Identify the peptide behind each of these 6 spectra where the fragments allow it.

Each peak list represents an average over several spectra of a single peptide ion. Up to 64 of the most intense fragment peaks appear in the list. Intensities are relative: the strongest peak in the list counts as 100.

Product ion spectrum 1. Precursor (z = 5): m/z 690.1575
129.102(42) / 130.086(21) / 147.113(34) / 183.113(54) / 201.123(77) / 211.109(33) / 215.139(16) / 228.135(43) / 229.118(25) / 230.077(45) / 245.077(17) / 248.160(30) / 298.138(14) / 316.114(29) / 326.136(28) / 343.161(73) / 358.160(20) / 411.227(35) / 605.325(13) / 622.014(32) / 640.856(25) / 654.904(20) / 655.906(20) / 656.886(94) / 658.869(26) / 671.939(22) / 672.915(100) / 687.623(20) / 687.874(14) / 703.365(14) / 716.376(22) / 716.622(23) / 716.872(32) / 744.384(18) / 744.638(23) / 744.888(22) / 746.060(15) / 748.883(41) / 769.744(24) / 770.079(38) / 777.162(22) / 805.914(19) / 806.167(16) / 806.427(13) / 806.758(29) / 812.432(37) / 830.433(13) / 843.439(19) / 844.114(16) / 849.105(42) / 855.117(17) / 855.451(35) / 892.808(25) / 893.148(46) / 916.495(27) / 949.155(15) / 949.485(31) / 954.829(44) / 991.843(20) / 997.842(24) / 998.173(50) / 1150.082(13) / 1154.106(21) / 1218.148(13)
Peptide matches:
#1 LNDLEDALQQAKEDLARLLRDYQELMNTK (99%)
Share of listed intensity explained: 43%; Protein's organism: Homo sapiens
Identified fragments:
mz,ion
343.161,b_3
998.173,y_25+++ 13C
893.148,y_22+++ 13C
954.829,y_24+++
228.135,b_2
129.102,y_1-H2O
770.079,y_19+++ 13C
812.432,y_20+++
855.451,y_21+++ 13C
147.113,y_1
211.109,b_2-NH3
622.014,y_15+++
248.160,y_2
316.114,int(EDA)
326.136,b_3-NH3
916.495,y_23+++
892.808,y_22+++
997.842,y_25+++
769.744,y_19+++
1154.106,y_19++
130.086,y_1-NH3
358.160,int(DLE)
855.117,y_21+++
746.060,y_18+++
703.365,y_17+++
1218.148,y_20++

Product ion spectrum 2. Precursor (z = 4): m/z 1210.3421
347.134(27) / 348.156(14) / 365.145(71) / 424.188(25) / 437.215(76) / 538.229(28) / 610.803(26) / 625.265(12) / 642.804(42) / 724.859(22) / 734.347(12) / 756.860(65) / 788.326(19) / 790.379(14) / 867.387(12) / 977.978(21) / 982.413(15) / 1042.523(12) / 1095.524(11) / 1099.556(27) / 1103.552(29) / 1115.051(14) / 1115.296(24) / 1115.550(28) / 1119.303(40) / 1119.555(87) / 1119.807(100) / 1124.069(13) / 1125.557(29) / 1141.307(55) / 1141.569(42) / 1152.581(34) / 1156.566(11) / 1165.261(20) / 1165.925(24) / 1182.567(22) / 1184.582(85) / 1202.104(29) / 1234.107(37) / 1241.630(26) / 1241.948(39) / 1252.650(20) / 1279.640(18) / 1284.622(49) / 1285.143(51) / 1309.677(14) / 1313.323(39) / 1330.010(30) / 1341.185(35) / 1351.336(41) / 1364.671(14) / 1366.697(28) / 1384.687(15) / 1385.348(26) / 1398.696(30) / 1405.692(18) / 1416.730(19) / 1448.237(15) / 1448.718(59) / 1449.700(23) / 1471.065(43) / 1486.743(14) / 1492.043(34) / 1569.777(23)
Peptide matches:
#1 NYSPYYNTIDDLKDQIVDLTVGNNKTLLDIDNTRM[+15.9949]TLDDFR (90%)
Share of listed intensity explained: 58%; Protein's organism: Homo sapiens
Identified fragments:
mz,ion
1119.807,y_38++++ 13C2
1119.555,y_38++++ 13C
1184.582,y_20++
437.215,y_3
365.145,b_3
756.860,y_12++
1448.718,y_12-CH4SO
1284.622,y_10
642.804,y_10++
1119.303,y_38++++
1241.948,y_32+++ 13C
1234.107,y_21++
1341.185,y_23++
1152.581,y_20-CH4SO++
1398.696,y_24++
1202.104,y_21-CH4SO++
1366.697,y_24-CH4SO++
538.229,int(PYYN)
347.134,b_3-H2O
1241.630,y_32+++
610.803,y_10-CH4SO++
424.188,int(PYY)
1449.700,y_12-CH4SO 13C
724.859,y_12-CH4SO++
977.978,y_16++
788.326,b_6
1448.237,y_25++
348.156,int(YSP)
625.265,b_5

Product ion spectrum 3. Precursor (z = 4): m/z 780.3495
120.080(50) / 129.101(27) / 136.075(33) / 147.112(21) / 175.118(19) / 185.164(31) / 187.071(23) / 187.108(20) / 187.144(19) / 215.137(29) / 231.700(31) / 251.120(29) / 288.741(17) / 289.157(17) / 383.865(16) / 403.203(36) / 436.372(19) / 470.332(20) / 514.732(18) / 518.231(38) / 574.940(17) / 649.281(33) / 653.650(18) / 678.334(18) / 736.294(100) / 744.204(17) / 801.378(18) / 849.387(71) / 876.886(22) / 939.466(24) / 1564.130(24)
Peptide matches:
#1 TLYEM[+15.9949]ELSQM[+15.9949]QSHASDTSVVLSMDNNR (90%)
Share of listed intensity explained: 48%; Protein's organism: Homo sapiens
Identified fragments:
mz,ion
736.294,y_6
849.387,y_7
518.231,y_4
403.203,y_3
649.281,y_5
136.075,Y immonium
215.137,b_2
187.108,int(SV)
187.144,a_2
175.118,y_1
289.157,y_2

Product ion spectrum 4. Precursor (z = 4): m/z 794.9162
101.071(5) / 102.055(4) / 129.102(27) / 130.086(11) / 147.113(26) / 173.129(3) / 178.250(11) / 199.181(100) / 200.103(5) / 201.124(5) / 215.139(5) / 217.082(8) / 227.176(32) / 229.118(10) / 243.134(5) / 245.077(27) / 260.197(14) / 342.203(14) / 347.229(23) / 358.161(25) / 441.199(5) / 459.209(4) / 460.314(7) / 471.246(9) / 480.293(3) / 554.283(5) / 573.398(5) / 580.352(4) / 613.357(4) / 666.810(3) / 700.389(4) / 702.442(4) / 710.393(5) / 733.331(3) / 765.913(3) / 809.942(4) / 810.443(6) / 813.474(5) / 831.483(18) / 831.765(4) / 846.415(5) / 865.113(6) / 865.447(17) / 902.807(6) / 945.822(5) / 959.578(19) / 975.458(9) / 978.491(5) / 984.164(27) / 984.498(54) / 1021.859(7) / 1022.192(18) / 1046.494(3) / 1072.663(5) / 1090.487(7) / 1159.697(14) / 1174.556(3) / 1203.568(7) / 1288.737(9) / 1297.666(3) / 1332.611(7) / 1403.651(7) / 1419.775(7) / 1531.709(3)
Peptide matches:
#1 ILDELTLC[+57.0215]RSDLEAQMESLKEELLSLK (99%)
Share of listed intensity explained: 86%; Protein's organism: Homo sapiens
Identified fragments:
mz,ion
199.181,a_2
984.498,y_25+++ 13C
227.176,b_2
129.102,y_1-H2O
245.077,int(DE)
984.164,y_25+++
147.113,y_1
358.161,int(LDE)
347.229,y_3
959.578,y_8
1022.192,y_26+++ 13C
831.483,y_7
865.447,y_22+++ 13C
342.203,b_3
1159.697,y_10
260.197,y_2
130.086,y_1-NH3
229.118,int(LD)
1288.737,y_11
471.246,b_4
217.082,int(ES)
1419.775,y_12
1021.859,y_26+++
460.314,y_4
810.443,y_14++ 13C
865.113,y_22+++
902.807,y_23+++
101.071,Q immonium
201.124,int(SL)
1072.663,y_9
200.103,int(AQ)
573.398,y_5
945.822,y_24+++
813.474,y_7-H2O
243.134,int(EL)
215.139,int(LT)
710.393,y_12++
580.352,y_10++
459.209,int(DELT)
809.942,y_14++
702.442,y_6
102.055,E immonium
765.913,y_13-NH3++
480.293,y_8++
173.129,int(SL-CO)

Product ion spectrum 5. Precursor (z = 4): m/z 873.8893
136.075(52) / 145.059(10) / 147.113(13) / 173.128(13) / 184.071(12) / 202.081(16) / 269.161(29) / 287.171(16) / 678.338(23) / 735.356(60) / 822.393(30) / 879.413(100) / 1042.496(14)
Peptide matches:
#1 GGSISGGGYGSGGGKHSSGGGSRGGSSSGGGYGSGGGGSSSVK (60%)
#2 something unlisted (40%)
Identified fragments:
mz,ion
879.413,y_11
735.356,y_9
136.075,Y immonium
822.393,y_10
678.338,y_8
202.081,b_3
147.113,y_1
184.071,b_3-H2O
145.059,int(GS)

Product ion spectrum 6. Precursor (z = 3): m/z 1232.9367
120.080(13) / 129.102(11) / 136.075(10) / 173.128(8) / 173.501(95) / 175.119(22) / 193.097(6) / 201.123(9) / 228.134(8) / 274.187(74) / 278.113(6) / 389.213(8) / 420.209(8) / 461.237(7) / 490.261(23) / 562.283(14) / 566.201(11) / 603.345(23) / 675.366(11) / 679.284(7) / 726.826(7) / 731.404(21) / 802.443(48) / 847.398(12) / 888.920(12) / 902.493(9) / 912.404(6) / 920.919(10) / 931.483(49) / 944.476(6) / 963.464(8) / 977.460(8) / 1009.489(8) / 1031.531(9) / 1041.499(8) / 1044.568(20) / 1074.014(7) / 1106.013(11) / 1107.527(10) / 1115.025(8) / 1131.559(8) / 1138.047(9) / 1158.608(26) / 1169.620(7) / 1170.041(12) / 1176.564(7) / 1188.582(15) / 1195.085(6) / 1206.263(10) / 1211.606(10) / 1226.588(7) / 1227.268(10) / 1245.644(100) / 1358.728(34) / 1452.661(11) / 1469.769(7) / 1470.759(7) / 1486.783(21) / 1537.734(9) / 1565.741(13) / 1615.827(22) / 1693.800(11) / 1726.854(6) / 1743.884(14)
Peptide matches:
#1 SLEDTKNRYC[+57.0215]GQLQM[+15.9949]IQEQISNLEAQITDVR (99%)
Share of listed intensity explained: 69%; Protein's organism: Homo sapiens
Identified fragments:
mz,ion
1245.644,y_11
274.187,y_2
931.483,y_8
802.443,y_7
1358.728,y_12
1158.608,y_10
603.345,y_5
490.261,y_4
175.119,y_1
1615.827,y_14
1486.783,y_13
731.404,y_6
1044.568,y_9
1743.884,y_15
1565.741,b_13
847.398,b_14++
1170.041,b_19++
1106.013,b_18++
1452.661,b_12
1693.800,b_14
920.919,b_15++
136.075,Y immonium
1211.606,prec-CH4SO+++
1227.268,prec-NH3+++
201.123,b_2
1537.734,a_13
1041.499,b_17++
389.213,y_3
173.128,a_2
228.134,int(NL)
977.460,b_16++
1470.759,y_13-NH3 13C
1226.588,b_20++
726.826,b_12++
1469.769,y_13-NH3
944.476,b_8
1726.854,y_15-NH3
912.404,b_15-NH3++

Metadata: Sample organism: Homo sapiens. Method used for fragmentation: HCD.